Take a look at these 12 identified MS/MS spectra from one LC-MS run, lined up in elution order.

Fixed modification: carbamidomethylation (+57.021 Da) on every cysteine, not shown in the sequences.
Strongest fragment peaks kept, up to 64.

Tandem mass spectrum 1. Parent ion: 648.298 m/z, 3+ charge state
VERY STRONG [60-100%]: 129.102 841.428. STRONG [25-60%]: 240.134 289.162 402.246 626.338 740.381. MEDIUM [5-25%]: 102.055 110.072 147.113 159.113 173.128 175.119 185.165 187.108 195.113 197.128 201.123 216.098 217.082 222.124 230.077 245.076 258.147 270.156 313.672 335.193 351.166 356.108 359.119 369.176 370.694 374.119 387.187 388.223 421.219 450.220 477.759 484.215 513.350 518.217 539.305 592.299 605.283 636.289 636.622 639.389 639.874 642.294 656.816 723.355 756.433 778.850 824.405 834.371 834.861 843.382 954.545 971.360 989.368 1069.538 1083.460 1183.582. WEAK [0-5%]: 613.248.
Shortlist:
#1 EKEDEENDITNSHINR: almost certain, 99%
Peaks accounted for: 841.43 -> y7, 240.13 -> b2-H2O, 740.38 -> y6, 626.34 -> y5, 289.16 -> y2, 402.25 -> y3, 539.31 -> y4, 110.07 -> imm H, 175.12 -> y1, 642.29 -> parent-H2O 3+, 989.37 -> b8, 421.22 -> y7 2+, 971.36 -> b8-H2O, 102.06 -> a1, 270.16 -> y4 2+, 477.76 -> y8 2+, 369.18 -> b3-H2O, 824.41 -> y7-NH3, 387.19 -> b3, 245.08 -> internal-ED, 313.67 -> y5 2+, 374.12 -> internal-EDE, 1069.54 -> y9, 370.69 -> y6 2+, 723.36 -> y6-NH3, 778.85 -> y13 2+, 834.86 -> y14-NH3 2+, 592.30 -> y10 2+, 605.28 -> y15 3+, 230.08 -> internal-ND, 359.12 -> internal-END, 1183.58 -> y10, 217.08 -> internal-ED-CO, 258.15 -> b2, 356.11 -> internal-EDE-H2O, 216.10 -> internal-TN, 834.37 -> y14-H2O 2+, 656.82 -> y11 2+, 613.25 -> b5-H2O

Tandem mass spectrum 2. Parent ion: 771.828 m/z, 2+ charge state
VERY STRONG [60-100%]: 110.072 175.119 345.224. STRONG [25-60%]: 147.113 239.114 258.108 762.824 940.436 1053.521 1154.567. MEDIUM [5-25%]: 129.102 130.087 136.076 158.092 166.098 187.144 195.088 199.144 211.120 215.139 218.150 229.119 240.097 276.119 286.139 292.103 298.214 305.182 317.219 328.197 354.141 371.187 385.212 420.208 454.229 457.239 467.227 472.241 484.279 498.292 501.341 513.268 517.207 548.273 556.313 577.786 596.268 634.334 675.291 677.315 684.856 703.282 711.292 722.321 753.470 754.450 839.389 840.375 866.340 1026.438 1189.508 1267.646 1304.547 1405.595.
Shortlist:
#1 HTDYWYEQDSAK: almost certain, 99%
Peaks accounted for: 110.07 -> imm H, 239.11 -> b2, 147.11 -> y1, 762.82 -> parent-H2O 2+, 129.10 -> y1-H2O, 840.38 -> y7, 305.18 -> y3, 1304.55 -> y10, 136.08 -> imm Y, 130.09 -> y1-NH3, 420.21 -> y4, 218.15 -> y2, 1405.60 -> y11, 677.32 -> y6, 354.14 -> b3, 548.27 -> y5, 1026.44 -> y8, 1189.51 -> y9, 211.12 -> a2, 866.34 -> b6, 703.28 -> b5, 517.21 -> b4, 675.29 -> a5

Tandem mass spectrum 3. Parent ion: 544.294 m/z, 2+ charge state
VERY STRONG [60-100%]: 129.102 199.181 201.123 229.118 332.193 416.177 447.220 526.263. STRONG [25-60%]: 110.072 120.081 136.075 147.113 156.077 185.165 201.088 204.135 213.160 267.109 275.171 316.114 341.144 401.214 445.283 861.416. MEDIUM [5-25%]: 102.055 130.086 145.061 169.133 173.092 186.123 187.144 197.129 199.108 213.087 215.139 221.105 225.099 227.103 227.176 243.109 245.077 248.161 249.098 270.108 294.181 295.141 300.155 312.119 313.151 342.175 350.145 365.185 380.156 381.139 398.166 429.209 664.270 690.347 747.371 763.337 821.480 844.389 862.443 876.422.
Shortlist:
#1 EHTIIAEFK: highly likely, 90%
Peaks accounted for: 129.10 -> y1-H2O, 110.07 -> imm H, 147.11 -> y1, 120.08 -> imm F, 267.11 -> b2, 294.18 -> y2, 249.10 -> b2-H2O, 130.09 -> y1-NH3, 102.06 -> a1, 350.15 -> b3-H2O, 821.48 -> y7

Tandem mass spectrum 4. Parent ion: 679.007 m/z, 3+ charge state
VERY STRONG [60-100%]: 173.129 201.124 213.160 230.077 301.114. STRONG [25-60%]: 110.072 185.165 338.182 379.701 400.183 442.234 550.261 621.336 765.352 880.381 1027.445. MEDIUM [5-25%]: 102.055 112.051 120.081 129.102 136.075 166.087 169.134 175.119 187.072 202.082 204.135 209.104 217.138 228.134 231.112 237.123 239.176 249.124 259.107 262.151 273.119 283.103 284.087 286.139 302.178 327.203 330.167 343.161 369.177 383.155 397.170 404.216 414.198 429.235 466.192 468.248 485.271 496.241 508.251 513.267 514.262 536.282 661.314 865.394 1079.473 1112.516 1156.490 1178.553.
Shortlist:
#1 HADALIHVVDVSGTTDAEGK: almost certain, 99%
Peaks accounted for: 110.07 -> imm H, 379.70 -> b7 2+, 621.34 -> b6, 536.28 -> b10 2+, 429.24 -> b8 2+, 1178.55 -> y12, 865.39 -> y9, 508.25 -> b5, 204.14 -> y2, 209.10 -> b2, 102.06 -> imm E, 129.10 -> y1-H2O, 404.22 -> y4

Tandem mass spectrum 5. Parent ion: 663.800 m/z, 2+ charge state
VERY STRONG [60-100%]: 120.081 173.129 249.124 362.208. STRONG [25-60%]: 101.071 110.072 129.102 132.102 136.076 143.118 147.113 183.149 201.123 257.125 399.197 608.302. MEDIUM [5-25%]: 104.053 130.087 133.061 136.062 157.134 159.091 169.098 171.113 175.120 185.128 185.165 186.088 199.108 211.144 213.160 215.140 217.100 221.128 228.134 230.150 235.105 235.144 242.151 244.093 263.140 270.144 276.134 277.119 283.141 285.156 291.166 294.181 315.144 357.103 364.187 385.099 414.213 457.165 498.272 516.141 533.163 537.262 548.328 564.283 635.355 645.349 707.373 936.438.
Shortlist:
#1 FDQNDVANEFK: almost certain, 99%
Peaks accounted for: 120.08 -> imm F, 129.10 -> y1-H2O, 101.07 -> imm Q, 608.30 -> y5, 147.11 -> y1, 294.18 -> y2, 130.09 -> y1-NH3, 235.11 -> a2, 707.37 -> y6, 936.44 -> y8, 537.26 -> y4

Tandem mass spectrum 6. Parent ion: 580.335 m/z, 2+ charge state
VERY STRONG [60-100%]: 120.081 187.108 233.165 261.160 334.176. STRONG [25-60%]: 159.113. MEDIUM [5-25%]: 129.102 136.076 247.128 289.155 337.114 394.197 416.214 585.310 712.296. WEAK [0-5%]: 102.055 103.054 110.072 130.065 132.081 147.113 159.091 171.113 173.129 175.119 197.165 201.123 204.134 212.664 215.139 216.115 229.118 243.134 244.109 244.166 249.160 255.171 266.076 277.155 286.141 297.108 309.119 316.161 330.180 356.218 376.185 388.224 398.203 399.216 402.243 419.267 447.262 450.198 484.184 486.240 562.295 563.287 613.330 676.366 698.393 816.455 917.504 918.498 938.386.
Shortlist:
#1 KIELLFPDGK: highly likely, 90%
Peaks accounted for: 120.08 -> imm F, 187.11 -> y2-NH3, 129.10 -> y1-H2O, 416.21 -> y4, 204.13 -> y2, 918.50 -> y8, 563.29 -> y5, 147.11 -> y1, 102.06 -> imm E, 398.20 -> y4-H2O, 356.22 -> internal-IEL, 676.37 -> y6

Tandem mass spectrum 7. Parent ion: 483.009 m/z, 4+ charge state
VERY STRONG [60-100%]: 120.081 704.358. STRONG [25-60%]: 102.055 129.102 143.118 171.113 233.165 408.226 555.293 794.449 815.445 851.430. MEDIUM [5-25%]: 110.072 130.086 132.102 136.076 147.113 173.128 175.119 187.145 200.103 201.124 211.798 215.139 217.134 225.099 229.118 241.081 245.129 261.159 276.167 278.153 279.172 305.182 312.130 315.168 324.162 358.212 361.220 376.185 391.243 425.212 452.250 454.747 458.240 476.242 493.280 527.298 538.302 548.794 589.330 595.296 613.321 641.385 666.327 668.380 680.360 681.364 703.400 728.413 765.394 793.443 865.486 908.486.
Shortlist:
#1 EAKPFLEEGISSHLIMK: highly likely, 90%
Peaks accounted for: 120.08 -> imm F, 704.36 -> b13-H2O 2+, 233.17 -> internal-FL-CO, 555.29 -> b5-H2O, 143.12 -> internal-GI-CO, 129.10 -> y1-H2O, 102.06 -> a1, 815.45 -> b7, 171.11 -> internal-GI, 408.23 -> b7 2+, 147.11 -> y1, 201.12 -> internal-IS, 668.38 -> b6-H2O, 278.15 -> y2, 110.07 -> imm H, 261.16 -> internal-FL, 130.09 -> y1-NH3, 173.13 -> internal-IS-CO, 245.13 -> internal-PF, 493.28 -> y9 2+, 613.32 -> y11-H2O 2+, 548.79 -> b10-H2O 2+, 728.41 -> y6, 217.13 -> internal-PF-CO, 225.10 -> internal-SH, 312.13 -> internal-SSH, 641.39 -> y5, 391.24 -> y3, 358.21 -> internal-PFL

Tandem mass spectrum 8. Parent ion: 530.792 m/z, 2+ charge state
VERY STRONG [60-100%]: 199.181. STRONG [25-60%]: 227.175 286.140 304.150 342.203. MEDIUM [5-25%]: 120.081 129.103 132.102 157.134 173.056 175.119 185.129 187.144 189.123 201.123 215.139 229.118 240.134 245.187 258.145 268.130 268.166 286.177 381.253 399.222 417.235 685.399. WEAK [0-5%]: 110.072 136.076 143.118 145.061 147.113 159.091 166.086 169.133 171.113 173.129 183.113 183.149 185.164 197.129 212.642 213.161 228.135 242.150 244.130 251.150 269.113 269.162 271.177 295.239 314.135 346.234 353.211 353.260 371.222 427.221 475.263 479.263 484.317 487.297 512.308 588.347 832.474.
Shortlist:
#1 DLFPITAQR: highly likely, 90%
Peaks accounted for: 120.08 -> imm F, 229.12 -> b2, 201.12 -> a2, 685.40 -> y6, 175.12 -> y1, 475.26 -> y4, 588.35 -> y5, 832.47 -> y7

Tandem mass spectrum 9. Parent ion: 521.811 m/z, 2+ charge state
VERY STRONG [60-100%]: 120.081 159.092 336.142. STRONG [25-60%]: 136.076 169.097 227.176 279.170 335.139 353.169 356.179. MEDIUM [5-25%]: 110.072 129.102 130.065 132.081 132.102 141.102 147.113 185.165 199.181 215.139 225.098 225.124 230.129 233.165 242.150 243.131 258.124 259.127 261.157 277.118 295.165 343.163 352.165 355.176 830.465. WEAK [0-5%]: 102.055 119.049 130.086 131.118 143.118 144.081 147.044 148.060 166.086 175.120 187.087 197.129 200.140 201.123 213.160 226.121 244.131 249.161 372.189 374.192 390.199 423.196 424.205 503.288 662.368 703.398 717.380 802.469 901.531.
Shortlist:
#1 VLLNDLIDK: highly likely, 90%
Peaks accounted for: 129.10 -> y1-H2O, 185.17 -> a2, 147.11 -> y1, 830.47 -> y7, 213.16 -> b2, 130.09 -> y1-NH3, 244.13 -> y2-H2O, 717.38 -> y6

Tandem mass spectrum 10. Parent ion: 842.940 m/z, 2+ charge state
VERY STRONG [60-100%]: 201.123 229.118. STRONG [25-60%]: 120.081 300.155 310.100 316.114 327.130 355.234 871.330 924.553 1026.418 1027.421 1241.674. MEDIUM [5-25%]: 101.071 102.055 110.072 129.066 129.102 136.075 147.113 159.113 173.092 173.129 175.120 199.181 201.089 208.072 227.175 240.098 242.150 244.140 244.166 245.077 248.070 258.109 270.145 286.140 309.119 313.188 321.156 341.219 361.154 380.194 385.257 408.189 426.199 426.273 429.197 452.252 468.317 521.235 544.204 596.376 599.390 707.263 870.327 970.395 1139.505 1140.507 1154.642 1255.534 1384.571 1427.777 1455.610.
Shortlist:
#1 EQSVSTEPLDTLPLR: almost certain, 99%
Peaks accounted for: 924.55 -> y8, 327.13 -> b3-H2O, 1241.67 -> y11, 240.10 -> b2-H2O, 102.06 -> a1, 101.07 -> imm Q, 175.12 -> y1, 599.39 -> y5, 385.26 -> y3, 258.11 -> b2, 426.20 -> b4-H2O, 1154.64 -> y10, 1427.78 -> y13

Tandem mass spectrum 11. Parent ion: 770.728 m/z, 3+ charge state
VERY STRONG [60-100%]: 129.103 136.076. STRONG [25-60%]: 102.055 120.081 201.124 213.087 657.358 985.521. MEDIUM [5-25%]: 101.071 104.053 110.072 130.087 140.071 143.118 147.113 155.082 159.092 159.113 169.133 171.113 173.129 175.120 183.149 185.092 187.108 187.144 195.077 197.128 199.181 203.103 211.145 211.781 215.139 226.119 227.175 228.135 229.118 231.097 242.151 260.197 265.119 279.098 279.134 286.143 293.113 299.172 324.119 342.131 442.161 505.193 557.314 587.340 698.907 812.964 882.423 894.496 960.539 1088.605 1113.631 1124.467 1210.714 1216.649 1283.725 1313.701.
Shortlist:
#1 ETEYYDILGIKPEATPTEIK: almost certain, 99%
Peaks accounted for: 136.08 -> imm Y, 129.10 -> y1-H2O, 985.52 -> y9, 102.06 -> a1, 213.09 -> b2-H2O, 342.13 -> b3-H2O, 147.11 -> y1, 587.34 -> y5, 260.20 -> y2, 203.10 -> a2, 130.09 -> y1-NH3, 442.16 -> internal-YYD, 894.50 -> y16 2+, 231.10 -> b2, 812.96 -> y15 2+, 557.31 -> y10 2+, 1283.73 -> y12, 698.91 -> y13 2+, 505.19 -> b4-H2O

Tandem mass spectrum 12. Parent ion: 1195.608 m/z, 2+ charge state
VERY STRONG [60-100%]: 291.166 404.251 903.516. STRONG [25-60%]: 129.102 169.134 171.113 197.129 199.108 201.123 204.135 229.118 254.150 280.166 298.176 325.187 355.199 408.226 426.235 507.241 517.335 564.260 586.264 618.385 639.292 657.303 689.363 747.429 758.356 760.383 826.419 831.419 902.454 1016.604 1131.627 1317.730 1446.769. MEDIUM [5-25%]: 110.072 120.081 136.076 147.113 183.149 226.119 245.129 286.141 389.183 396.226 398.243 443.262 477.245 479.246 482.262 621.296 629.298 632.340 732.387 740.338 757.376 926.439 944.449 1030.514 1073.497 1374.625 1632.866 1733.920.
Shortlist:
#1 TPVGACATSVESVDIGVETILSGK: almost certain, 99%
Peaks accounted for: 404.25 -> y4, 291.17 -> y3, 903.52 -> y9, 298.18 -> b3, 426.24 -> b5, 199.11 -> b2, 325.19 -> internal-PVGA, 280.17 -> b3-H2O, 657.30 -> b7, 618.39 -> y6, 747.43 -> y7, 1131.63 -> y11, 355.20 -> b4, 171.11 -> a2, 639.29 -> b7-H2O, 229.12 -> internal-VE, 204.14 -> y2, 1016.60 -> y10, 1446.77 -> y14, 201.12 -> internal-LS, 408.23 -> b5-H2O, 169.13 -> internal-PV-CO, 197.13 -> internal-PV, 517.34 -> y5, 1317.73 -> y13, 254.15 -> internal-PVG, 586.26 -> b6, 758.36 -> b8, 129.10 -> y1-H2O, 926.44 -> b10-H2O, 740.34 -> b8-H2O, 398.24 -> a5, 1632.87 -> y16, 1073.50 -> b11, 944.45 -> b10, 1374.63 -> b14, 286.14 -> internal-DIG, 147.11 -> y1, 1733.92 -> y17

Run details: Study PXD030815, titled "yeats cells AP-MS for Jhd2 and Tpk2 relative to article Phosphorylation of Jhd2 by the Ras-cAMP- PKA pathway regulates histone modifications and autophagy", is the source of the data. Source species: Saccharomyces cerevisiae. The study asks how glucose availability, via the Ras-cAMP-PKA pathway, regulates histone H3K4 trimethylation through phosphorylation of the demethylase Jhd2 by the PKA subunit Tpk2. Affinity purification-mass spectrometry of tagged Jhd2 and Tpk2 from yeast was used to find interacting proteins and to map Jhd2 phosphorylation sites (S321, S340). Sample details: material: affinity-purified protein complexes from cell lysate; medium: YPD rich medium; time: grown to OD600 1.0; extract: anti-FLAG or IgG bead affinity purification, on-bead trypsin digest. Enzymatic digestion was performed using trypsin. Fragmentation: HCD; instrument: Q Exactive HF.